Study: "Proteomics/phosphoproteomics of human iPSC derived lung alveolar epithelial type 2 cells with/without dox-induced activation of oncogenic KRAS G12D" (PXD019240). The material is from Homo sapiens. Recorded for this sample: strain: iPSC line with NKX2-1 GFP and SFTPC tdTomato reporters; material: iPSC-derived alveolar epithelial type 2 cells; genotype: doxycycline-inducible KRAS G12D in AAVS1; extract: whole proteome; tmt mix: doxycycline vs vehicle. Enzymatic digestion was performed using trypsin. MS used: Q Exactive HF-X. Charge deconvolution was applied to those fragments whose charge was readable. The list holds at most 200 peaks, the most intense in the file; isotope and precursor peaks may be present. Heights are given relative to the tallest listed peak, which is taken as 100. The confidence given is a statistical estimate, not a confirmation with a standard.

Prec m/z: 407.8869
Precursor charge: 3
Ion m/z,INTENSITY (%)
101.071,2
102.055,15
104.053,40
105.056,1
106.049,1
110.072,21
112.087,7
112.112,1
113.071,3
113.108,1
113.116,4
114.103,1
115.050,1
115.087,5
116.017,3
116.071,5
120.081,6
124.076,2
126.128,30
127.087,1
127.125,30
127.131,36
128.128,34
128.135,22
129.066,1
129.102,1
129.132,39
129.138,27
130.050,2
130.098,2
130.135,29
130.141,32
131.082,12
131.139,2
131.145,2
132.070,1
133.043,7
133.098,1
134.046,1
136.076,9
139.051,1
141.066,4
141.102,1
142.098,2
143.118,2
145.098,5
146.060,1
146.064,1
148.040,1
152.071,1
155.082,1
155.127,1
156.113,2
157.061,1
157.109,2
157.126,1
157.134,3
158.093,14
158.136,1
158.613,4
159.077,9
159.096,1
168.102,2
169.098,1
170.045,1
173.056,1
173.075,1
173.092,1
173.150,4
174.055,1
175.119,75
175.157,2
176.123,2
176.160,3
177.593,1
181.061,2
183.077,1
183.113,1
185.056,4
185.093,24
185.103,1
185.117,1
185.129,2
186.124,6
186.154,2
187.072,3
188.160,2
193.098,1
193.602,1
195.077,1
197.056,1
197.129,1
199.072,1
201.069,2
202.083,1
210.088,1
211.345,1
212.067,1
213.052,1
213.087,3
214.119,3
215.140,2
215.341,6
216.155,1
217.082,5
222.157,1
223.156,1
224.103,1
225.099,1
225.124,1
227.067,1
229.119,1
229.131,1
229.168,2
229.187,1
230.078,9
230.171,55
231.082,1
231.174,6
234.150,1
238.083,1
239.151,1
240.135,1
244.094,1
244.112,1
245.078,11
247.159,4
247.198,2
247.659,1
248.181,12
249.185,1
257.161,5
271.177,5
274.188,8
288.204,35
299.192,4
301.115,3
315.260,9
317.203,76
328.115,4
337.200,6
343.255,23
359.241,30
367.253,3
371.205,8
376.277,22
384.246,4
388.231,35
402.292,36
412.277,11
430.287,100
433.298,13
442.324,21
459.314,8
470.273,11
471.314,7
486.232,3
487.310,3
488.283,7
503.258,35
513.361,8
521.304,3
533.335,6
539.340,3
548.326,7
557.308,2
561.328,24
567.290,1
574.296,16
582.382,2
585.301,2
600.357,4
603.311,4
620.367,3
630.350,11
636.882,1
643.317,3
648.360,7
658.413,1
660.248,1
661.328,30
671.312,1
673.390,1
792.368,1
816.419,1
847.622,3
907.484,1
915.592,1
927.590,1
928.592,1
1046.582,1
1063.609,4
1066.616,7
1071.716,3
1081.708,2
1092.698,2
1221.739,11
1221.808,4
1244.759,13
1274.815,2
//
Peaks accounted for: Imm-M at 104.053, Imm-M isotope at 105.056, Imm-R-NH3 at 112.087, reporter ion at 126.128, reporter ion at 127.125, reporter ion at 127.131, reporter ion at 128.128, reporter ion at 128.135, reporter ion at 129.132, reporter ion at 129.138, reporter ion at 130.135, reporter ion at 130.141, internal-SA-CO at 131.082, reporter ion at 131.139, reporter ion at 131.145, internal-SA-H2O at 141.066, y1-H2O at 157.109, y1-NH3 at 158.093, internal-SA at 159.077, y1 at 175.119, y1 isotope at 176.123, internal-NV-CO at 186.124, internal-AD at 187.072, internal-DN-CO at 202.083, internal-NV at 214.119, internal-DN at 230.078, intact tag at 230.171, internal-DN isotope at 231.082, intact tag isotope at 231.174, y2-NH3 at 257.161, y2 at 274.188, internal-ADN at 301.115, b1 at 317.203, y3-NH3 at 371.205, y3 at 388.231, a2 at 402.292, b2-H2O at 412.277, b2 at 430.287, y4-NH3 at 486.232, y4 at 503.258, a3 at 533.335, b3 at 561.328, y5 at 574.296, a4 at 620.367, b4-H2O at 630.350, y6-H2O at 643.317, b4 at 648.360, y6 at 661.328, y7 at 792.368, b6-H2O at 816.419
Best match: (tmt)-SLMSADNVR - 0.99
Error: +0.2 ppm; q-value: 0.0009; Protein's organism: Homo sapiens; Observed mass: 1220.639 Da; Order not shown by the fragments: none